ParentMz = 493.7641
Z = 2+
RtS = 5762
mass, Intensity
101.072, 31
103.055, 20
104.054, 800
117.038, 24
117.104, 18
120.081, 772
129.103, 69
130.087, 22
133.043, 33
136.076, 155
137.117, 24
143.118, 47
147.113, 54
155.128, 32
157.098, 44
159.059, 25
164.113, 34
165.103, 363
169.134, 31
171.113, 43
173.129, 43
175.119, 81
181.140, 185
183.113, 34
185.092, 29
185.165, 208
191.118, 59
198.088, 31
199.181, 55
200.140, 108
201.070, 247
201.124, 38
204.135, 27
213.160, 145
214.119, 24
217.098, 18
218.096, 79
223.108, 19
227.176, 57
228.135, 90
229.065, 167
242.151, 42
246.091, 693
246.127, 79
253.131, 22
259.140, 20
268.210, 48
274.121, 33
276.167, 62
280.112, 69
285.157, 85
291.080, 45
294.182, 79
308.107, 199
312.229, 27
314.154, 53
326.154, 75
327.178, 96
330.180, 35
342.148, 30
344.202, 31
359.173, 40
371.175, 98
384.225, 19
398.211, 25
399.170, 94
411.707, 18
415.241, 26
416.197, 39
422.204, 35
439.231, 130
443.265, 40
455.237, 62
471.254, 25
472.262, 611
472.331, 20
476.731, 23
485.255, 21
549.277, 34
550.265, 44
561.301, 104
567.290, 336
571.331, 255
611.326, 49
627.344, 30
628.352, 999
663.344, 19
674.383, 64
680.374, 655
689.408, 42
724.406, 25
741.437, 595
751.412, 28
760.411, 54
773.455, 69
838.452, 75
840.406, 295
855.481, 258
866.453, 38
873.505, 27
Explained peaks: 181.140 -> y(1) +R[Label:13C(6)], 344.202 -> y(2) +Y, 415.241 -> y(3) +A, 472.262 -> y(4) +G, 571.331 -> y(5) +V, 628.352 -> y(6) +G, 741.437 -> y(7) +L, 855.481 -> y(8) +N, 246.091 -> b(2) +MN, 359.173 -> b(3) +L, 416.197 -> b(4) +G, 164.113 -> y(1)-17, 327.178 -> y(2)-17, 398.211 -> y(3)-17, 455.237 -> y(4)-17, 611.326 -> y(6)-17, 724.406 -> y(7)-17, 838.452 -> y(8)-17, 229.065 -> b(2)-17, 342.148 -> b(3)-17, 399.170 -> b(4)-17, 218.096 -> a(2), 485.255 -> p-17^2, 129.103 -> int. GV-28, 143.118 -> int. LG-28, 157.098 -> int. GV, 171.113 -> int. LG, 200.140 -> int. NL-28, 214.119 -> int. GVG, 228.135 -> int. NL, 285.157 -> int. NLG, 384.225 -> int. NLGV, 104.054 -> Imm-M, 136.076 -> Imm-Y
Candidate sequences:
1. MNLGVGAYR[Label:13C(6)], secure
Modified residues: a heavy SILAC label on R9; Calculated monoisotopic mass: 985.5111 Da; Explained intensity: 51%; Bond coverage: 8 of 8; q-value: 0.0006; Protein: Aspartate aminotransferase, mitochondrial (GOT2, P00505); Position in protein: 60-68; Species: Homo sapiens; Observed mass: 985.514 Da

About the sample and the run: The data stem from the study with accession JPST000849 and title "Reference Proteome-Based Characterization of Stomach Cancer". The sample derives from Homo sapiens. Conditions of this sample: strain: MKN-74; material: cells; health: stomach cancer; fraction: fraction 7. For digestion, trypsin was used. Mass spectrometer: Q Exactive. Fragmentation method: HCD.